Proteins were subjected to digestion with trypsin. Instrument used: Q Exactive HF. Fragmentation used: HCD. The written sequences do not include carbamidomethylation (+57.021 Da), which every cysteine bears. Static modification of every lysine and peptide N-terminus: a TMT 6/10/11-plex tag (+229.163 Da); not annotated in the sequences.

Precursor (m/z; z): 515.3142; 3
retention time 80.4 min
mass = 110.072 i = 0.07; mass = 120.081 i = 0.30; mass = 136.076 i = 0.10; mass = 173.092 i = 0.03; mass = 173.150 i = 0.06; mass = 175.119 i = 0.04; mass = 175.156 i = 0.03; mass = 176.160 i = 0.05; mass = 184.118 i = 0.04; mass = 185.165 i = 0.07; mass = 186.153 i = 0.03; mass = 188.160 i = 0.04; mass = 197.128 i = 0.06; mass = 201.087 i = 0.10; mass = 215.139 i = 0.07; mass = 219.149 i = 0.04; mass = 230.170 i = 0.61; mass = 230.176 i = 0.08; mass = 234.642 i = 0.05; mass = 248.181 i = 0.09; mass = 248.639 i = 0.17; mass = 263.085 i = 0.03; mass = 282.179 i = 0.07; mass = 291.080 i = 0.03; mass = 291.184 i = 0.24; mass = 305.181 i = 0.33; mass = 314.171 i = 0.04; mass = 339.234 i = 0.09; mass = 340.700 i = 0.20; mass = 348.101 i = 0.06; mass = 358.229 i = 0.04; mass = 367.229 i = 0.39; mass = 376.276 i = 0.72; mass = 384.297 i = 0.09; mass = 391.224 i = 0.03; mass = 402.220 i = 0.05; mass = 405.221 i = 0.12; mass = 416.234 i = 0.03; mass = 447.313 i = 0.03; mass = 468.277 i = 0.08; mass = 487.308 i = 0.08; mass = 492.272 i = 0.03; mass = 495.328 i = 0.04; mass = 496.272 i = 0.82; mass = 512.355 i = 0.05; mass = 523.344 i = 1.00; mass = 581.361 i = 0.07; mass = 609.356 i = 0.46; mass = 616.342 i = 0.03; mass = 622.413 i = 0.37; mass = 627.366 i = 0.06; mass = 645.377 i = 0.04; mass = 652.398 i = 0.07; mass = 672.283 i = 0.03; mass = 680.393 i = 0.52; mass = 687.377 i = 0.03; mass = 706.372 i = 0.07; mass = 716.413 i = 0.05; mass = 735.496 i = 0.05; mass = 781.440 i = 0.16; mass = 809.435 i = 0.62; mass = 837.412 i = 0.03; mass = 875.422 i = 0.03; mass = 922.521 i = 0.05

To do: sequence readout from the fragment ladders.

Precursor m/z 515.3142, charge 3+, neutral mass 1542.921 Da.

Start at 19.018 (water plus a proton) and follow the y series from the C-terminus:
y1 376.276: +357.258 = K(+229.16)
y2 523.344: +147.068 = F
y3 622.413: +99.069 = V
y4 735.496: +113.083 = L/I
The whole peptide (MH+) lies 808.43 above the last y ion, matching an unread stretch

Stepping through the b ions from the N-terminus, beginning from a proton (1.007):
b1 367.229: +366.222 = H with the terminal +229.16
b2 496.272: +129.043 = E
b3 609.356: +113.084 = L/I
b4 680.393: +71.037 = A
b5 809.435: +129.042 = E
b6 922.521: +113.086 = L/I
Difference between MH+ less water and the last b ion: 603.40 = an unread stretch

Record: peptide HELAEIVFK, matched; mass 1542.918 Da, calculated. The masses do not tell L from I, so that choice is not read from the ladders.

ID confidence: 0.99
Fragment assignments: immonium H = 110.072, immonium F = 120.081, internal-AE-CO = 173.092, b1++ = 184.118, internal-AE = 201.087, tag ion = 230.170, b2++ = 248.639, b3++ = 305.181, internal-ELA = 314.171, a1 = 339.234, b4++ = 340.700, b1 = 367.229, y1 = 376.276, b5++ = 405.221, a2 = 468.277, b2 = 496.272, y2 = 523.344, a3 = 581.361, b3 = 609.356, y3 = 622.413, a4 = 652.398, b4 = 680.393, y4 = 735.496, a5 = 781.440, b5 = 809.435, b6 = 922.521